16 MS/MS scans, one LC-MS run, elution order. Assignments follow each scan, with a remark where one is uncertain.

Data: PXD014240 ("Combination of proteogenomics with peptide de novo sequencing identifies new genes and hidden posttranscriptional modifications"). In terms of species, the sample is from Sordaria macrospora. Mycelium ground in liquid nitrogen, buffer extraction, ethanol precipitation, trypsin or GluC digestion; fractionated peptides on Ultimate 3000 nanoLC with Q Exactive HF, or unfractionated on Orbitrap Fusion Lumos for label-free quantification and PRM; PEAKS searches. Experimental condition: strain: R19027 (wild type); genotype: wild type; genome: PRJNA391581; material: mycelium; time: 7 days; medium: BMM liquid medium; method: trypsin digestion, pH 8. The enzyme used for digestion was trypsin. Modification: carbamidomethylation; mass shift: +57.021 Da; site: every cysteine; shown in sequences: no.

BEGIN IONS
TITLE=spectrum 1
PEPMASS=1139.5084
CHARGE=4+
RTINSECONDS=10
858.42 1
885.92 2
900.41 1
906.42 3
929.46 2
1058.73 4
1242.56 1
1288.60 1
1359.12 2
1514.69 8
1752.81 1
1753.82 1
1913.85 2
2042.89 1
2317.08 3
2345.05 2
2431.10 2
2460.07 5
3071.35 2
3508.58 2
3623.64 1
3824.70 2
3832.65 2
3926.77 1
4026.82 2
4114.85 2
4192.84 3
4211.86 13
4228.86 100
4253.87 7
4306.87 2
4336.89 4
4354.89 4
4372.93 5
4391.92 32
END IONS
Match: none found

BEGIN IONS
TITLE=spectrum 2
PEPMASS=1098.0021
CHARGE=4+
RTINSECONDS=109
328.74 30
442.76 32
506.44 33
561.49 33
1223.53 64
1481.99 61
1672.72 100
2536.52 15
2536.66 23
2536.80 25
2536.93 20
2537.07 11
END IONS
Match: none found

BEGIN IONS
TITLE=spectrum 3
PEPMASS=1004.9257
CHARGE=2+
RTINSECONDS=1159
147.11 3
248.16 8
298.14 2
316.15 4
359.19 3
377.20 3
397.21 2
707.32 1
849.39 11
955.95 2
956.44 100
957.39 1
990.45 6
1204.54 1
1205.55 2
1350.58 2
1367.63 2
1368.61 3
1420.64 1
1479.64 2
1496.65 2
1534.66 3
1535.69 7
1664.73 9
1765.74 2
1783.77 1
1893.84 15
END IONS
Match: no reliable match

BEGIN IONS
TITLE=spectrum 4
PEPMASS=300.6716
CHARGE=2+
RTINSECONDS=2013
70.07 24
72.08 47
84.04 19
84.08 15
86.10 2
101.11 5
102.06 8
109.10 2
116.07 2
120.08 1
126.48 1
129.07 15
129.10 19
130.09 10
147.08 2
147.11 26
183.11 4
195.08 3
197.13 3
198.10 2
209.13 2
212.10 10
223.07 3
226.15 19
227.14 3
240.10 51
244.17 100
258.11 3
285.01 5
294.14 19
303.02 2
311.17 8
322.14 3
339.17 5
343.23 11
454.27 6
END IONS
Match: no reliable match

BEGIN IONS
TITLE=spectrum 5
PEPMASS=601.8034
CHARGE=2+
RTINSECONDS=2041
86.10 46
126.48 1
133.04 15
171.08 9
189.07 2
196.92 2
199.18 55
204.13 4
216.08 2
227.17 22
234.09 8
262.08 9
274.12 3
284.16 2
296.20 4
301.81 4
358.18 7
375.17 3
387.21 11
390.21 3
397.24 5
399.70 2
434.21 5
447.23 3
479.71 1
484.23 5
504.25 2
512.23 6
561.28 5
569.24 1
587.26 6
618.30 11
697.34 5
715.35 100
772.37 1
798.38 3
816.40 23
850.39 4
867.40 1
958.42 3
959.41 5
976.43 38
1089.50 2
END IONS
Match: no confident match

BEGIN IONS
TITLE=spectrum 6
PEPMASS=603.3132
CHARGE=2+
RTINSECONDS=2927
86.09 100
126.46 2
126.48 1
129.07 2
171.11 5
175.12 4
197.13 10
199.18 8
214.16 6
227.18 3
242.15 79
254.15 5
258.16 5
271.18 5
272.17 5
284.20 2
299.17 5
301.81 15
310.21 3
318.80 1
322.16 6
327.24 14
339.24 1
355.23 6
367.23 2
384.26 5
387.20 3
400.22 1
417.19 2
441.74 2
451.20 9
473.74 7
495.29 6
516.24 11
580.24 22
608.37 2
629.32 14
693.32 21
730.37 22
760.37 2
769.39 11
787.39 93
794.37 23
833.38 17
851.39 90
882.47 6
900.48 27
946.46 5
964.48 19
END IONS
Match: unknown

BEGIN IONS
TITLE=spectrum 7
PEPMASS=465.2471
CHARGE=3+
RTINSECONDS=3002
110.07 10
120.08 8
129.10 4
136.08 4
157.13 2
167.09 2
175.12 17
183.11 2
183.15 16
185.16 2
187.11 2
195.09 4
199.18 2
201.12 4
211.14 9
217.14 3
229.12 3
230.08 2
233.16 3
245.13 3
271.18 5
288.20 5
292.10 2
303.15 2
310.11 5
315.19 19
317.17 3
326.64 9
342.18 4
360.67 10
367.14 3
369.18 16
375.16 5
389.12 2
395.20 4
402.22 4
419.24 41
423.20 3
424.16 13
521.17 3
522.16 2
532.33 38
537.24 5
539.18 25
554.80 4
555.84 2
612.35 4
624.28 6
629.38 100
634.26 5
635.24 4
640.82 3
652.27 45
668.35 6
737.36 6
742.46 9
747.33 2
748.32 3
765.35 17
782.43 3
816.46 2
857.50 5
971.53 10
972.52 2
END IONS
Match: unknown

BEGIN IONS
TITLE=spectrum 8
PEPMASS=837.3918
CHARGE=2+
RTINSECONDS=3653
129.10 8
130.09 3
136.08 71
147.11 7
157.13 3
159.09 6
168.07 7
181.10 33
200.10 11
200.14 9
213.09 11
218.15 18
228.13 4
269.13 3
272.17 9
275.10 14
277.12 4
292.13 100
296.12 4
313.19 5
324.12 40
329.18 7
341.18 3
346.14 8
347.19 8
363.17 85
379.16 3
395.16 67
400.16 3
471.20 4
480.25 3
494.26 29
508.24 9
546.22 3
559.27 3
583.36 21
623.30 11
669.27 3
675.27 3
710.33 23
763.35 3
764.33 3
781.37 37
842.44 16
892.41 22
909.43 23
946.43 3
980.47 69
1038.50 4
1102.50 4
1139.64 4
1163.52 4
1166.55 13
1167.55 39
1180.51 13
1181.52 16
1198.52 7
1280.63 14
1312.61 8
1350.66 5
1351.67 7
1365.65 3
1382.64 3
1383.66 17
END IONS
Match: unassigned

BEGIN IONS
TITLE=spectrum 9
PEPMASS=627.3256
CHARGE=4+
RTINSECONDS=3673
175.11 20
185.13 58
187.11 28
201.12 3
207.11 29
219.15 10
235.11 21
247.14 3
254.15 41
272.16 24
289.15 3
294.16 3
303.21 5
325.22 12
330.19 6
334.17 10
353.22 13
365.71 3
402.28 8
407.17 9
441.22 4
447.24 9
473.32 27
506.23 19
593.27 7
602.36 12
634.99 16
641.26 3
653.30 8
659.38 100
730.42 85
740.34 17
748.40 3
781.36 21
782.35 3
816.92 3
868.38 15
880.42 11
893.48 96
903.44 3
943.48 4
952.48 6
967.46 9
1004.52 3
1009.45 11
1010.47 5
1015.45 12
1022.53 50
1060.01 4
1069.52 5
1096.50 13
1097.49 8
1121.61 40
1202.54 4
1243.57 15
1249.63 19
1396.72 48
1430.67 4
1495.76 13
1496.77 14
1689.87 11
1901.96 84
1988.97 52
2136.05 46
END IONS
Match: no confident match

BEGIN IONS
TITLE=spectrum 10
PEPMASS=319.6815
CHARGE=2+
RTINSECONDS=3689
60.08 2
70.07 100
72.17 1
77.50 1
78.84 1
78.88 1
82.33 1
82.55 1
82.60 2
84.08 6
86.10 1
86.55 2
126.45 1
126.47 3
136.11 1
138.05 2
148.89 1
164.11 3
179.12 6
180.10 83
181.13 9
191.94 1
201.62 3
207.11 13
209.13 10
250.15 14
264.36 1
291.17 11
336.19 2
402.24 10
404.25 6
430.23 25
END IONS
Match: unassigned

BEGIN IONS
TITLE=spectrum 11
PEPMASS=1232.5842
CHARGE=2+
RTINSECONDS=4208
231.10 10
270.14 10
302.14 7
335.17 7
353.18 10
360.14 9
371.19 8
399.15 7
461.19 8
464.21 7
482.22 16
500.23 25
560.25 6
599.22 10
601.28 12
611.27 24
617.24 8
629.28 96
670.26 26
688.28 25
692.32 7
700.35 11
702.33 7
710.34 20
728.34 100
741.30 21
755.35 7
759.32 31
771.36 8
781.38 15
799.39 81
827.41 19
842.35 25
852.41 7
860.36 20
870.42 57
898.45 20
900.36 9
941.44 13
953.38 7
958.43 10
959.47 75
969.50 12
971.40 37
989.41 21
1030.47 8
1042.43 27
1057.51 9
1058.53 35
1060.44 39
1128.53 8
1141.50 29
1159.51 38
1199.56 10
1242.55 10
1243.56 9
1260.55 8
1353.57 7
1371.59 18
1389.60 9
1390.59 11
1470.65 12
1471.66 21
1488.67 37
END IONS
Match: no reliable match

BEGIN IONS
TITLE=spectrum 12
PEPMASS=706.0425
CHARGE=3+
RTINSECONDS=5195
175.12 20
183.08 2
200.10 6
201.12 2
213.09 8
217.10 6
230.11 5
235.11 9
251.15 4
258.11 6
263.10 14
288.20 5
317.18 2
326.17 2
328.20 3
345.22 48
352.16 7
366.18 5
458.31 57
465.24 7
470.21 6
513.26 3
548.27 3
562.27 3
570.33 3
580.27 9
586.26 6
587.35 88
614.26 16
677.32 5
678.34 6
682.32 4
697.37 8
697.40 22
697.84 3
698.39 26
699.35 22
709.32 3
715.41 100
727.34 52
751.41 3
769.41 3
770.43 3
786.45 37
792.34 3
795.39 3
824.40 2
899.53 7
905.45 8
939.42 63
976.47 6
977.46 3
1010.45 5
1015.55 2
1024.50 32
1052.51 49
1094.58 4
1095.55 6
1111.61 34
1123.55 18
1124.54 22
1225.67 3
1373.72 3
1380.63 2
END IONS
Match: none found

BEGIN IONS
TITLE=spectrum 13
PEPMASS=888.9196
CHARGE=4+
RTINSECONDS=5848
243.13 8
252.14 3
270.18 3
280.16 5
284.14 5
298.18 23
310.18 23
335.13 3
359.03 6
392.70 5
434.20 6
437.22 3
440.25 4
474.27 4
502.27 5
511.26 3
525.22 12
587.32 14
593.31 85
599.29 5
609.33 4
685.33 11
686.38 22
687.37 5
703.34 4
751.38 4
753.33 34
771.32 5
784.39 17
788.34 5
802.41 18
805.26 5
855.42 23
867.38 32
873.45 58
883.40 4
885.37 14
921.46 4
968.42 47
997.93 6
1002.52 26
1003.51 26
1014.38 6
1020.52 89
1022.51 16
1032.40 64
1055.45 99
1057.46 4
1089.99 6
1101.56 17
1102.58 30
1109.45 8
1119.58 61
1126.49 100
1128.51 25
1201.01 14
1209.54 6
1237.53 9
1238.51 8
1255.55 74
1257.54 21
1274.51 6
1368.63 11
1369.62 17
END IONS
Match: none found

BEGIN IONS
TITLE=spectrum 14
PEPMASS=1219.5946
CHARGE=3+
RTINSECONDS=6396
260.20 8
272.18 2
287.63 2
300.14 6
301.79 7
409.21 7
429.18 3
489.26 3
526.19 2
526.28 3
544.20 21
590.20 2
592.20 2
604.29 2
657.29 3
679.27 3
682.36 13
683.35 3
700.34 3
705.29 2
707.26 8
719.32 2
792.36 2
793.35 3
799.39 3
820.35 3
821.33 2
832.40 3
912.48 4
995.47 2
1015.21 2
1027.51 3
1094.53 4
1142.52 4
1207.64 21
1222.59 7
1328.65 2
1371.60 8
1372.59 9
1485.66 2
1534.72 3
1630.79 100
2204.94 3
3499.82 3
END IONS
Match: none found

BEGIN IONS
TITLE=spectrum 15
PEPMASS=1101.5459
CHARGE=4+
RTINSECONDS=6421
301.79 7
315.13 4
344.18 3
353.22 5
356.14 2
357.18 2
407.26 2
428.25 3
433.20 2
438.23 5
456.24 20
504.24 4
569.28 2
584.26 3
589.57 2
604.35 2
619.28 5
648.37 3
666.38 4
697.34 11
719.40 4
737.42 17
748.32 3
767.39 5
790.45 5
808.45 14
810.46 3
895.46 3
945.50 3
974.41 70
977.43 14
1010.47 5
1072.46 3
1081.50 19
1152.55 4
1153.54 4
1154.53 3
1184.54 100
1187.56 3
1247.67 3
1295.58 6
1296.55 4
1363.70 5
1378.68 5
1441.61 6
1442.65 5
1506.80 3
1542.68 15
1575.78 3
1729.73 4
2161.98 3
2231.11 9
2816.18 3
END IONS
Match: not identified

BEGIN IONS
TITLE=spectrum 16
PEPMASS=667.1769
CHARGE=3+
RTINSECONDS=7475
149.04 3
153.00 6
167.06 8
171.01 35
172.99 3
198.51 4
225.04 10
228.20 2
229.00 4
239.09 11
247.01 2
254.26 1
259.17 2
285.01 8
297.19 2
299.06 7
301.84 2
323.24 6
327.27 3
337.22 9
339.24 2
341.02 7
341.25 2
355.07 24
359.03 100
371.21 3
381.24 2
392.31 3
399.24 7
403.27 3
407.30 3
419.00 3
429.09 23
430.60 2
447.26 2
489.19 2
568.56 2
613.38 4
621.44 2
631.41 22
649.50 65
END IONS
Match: none found